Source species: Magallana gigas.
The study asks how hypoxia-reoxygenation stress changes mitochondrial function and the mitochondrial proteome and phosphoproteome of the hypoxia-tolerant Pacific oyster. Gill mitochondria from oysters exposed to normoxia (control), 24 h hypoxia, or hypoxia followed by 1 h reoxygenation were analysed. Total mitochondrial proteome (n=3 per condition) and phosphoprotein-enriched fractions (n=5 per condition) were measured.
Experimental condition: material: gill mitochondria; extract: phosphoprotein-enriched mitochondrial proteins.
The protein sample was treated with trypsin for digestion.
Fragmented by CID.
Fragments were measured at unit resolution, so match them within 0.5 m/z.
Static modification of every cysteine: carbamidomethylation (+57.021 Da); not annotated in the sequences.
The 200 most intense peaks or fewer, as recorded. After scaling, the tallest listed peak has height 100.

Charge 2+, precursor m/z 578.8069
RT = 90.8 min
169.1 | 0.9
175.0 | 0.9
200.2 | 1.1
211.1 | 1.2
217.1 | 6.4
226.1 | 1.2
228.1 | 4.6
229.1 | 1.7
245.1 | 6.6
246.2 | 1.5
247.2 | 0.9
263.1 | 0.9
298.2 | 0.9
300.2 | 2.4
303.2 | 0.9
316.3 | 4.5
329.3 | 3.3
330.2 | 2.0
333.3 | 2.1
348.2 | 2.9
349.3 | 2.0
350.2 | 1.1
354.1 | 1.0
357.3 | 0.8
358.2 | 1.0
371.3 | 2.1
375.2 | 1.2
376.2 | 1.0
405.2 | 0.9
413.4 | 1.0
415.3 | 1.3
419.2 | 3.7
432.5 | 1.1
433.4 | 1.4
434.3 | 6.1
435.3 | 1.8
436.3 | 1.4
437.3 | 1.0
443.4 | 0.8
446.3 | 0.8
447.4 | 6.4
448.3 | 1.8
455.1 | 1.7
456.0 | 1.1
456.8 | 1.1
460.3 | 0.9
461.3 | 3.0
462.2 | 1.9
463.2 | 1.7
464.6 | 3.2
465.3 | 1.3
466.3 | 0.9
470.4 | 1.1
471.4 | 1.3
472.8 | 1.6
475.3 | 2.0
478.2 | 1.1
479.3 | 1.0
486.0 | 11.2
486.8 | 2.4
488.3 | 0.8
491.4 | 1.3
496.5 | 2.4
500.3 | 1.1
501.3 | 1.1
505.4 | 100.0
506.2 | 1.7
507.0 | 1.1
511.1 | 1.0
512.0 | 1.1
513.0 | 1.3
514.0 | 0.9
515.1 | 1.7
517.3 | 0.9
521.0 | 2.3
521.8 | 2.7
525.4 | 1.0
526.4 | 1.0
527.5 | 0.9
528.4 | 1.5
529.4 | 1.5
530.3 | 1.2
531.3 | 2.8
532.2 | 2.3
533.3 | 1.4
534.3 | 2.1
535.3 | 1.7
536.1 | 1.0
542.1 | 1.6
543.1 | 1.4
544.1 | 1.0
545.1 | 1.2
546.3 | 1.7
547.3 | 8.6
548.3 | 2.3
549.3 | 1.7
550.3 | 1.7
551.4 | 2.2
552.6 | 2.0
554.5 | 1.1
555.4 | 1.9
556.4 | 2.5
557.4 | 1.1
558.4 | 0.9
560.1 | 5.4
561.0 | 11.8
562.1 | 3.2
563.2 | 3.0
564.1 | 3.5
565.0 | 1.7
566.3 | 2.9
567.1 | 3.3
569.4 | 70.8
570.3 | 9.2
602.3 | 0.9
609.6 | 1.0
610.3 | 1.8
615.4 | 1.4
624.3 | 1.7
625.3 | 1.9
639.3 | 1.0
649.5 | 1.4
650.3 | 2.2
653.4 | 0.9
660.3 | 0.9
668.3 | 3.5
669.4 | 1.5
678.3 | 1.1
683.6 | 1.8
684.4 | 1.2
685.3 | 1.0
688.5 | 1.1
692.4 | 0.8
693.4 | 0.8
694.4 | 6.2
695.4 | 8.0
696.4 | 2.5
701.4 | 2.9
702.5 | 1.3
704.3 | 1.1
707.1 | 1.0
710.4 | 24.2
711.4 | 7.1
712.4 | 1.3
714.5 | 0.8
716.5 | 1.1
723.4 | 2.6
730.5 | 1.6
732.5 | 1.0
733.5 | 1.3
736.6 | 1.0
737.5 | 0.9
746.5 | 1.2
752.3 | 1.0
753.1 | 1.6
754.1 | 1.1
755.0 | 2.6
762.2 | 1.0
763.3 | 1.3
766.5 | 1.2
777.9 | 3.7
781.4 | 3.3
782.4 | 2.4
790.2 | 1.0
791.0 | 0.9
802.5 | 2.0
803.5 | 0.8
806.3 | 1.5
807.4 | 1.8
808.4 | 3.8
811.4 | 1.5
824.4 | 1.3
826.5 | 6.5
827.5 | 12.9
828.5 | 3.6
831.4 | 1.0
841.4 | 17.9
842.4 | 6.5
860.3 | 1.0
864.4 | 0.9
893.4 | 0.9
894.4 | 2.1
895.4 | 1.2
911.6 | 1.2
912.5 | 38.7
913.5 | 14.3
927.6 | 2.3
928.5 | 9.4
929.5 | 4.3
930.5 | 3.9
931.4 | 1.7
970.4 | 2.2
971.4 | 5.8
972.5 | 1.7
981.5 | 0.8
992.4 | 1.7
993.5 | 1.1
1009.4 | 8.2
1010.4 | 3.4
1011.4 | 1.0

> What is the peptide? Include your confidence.
FPAMYLTSVK (firm)

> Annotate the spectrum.
  217.1 a(2)
  245.1 b(2)
  333.3 y(3)
  419.2 a(4)
  434.3 y(4)
  435.3 y(4) M+1
  505.4 y(9)^2+
  547.3 y(5)
  548.3 y(5) M+1
  569.4 p-H2O^2+
  695.4 a(6)
  710.4 y(6)
  711.4 y(6) M+1
  723.4 b(6)
  841.4 y(7)
  842.4 y(7) M+1
  912.5 y(8)
  913.5 y(8) M+1
  1009.4 y(9)

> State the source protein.
MACPF domain-containing protein (A0A8W8IH43), residues 812 to 821; number of other genes with the same peptide: 1.

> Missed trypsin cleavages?
No site was missed.

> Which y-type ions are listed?
y3, y4, y5, y6, y7, y8 and y9.

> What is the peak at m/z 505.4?
Identity of m/z 505.4: y(9)^2+ - the last 9 residues (PAMYLTSVK), charge 2+.